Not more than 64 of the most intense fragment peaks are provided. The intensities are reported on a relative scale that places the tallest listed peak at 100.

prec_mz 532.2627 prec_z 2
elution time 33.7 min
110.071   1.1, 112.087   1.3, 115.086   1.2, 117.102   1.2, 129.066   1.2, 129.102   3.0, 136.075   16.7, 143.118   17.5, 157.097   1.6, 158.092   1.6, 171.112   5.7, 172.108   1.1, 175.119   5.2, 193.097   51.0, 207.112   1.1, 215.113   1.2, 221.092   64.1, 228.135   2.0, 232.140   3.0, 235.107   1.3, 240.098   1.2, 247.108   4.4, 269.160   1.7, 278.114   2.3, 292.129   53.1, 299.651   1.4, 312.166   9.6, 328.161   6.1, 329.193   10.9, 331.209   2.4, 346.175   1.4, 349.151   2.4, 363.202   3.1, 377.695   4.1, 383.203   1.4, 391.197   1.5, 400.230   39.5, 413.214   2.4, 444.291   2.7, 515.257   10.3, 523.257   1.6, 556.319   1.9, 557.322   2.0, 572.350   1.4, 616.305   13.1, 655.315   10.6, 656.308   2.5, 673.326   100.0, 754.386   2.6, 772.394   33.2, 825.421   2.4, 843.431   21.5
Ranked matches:
* GYAVGTDAPGR, confident, 99%
Calculated monoisotopic mass: 1062.5094 Da | Backbone bonds with an ion: 9 of 10 | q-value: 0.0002 | Order not fixed by the main ion series: G1-Y2
Annotated peaks:
175.12	y1+
232.14	y2+
329.19	y3+
400.23	y4+
515.26	y5+
616.31	y6+
673.33	y7+
772.39	y8+
843.43	y9+
221.09	b2+
292.13	b3+
391.20	b4+
158.09	y1-NH3+
215.11	y2-NH3+
312.17	y3-NH3+
383.20	y4-NH3+
299.65	y6-H2O++
655.32	y7-H2O+
328.16	y7-H2O++
754.39	y8-H2O+
377.70	y8-H2O++
825.42	y9-H2O+
413.21	y9-H2O++
193.10	a2+
363.20	a4+
523.26	prec-H2O++
129.10	int(VG-CO)
143.12	int(AV-CO)
157.10	int(VG)
171.11	int(AV)
207.11	int(YA-CO)
228.14	int(AVG)
235.11	int(YA)
112.09	immonium R-NH3
136.08	immonium Y

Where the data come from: Sample conditions: organism: Brassica napus; material: rapeseed protein isolate; extract: alkaline extraction, acid precipitation, soluble at pH 7.2, ultrafiltration 3 kDa. Digestion of the proteins employed trypsin. How were the spectra acquired? On Orbitrap Exploris 480, using HCD.